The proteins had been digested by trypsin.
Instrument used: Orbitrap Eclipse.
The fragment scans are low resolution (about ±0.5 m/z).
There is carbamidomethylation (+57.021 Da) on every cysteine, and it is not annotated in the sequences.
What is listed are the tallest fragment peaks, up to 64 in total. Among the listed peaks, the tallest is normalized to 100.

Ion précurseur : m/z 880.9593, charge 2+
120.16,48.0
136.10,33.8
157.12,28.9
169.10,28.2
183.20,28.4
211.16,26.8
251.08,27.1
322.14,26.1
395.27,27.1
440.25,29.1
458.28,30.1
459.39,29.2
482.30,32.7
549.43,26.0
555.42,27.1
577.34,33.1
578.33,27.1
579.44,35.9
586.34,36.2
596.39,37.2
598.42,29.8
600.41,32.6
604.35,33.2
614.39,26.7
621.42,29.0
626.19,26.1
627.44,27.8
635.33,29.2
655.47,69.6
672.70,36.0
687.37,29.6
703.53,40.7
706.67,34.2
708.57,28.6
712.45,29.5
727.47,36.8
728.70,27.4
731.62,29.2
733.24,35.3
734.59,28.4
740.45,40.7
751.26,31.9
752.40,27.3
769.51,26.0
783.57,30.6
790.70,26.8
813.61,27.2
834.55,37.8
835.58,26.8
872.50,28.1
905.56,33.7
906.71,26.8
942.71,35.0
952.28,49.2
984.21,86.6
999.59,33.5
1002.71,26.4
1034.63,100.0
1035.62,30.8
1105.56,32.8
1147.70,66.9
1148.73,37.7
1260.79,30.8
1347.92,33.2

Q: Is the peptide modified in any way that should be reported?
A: No modifications to list.

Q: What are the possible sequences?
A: VGAGESLIEAMVEQSLK (prob. 0.99)

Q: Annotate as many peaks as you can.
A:
mz,ion
157.12,b2
211.16,b3-17
596.39,b7-18
604.35,y5
614.39,b7
703.53,y6
727.47,b8
834.55,y7
905.56,y8
1034.63,y9
1035.62,y9 isotope
1147.70,y10
1148.73,y10 isotope
1260.79,y11
1347.92,y12

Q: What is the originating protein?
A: Transmembrane protein (TGME49_288710, S8GHE1), residues 306 to 322.

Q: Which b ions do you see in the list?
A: b2, b7 and b8.

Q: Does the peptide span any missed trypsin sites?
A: Missed cleavages: none.

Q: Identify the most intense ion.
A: The peak at m/z 1034.63 belongs to y9, i.e. the last 9 residues (EAMVEQSLK), charge 1+.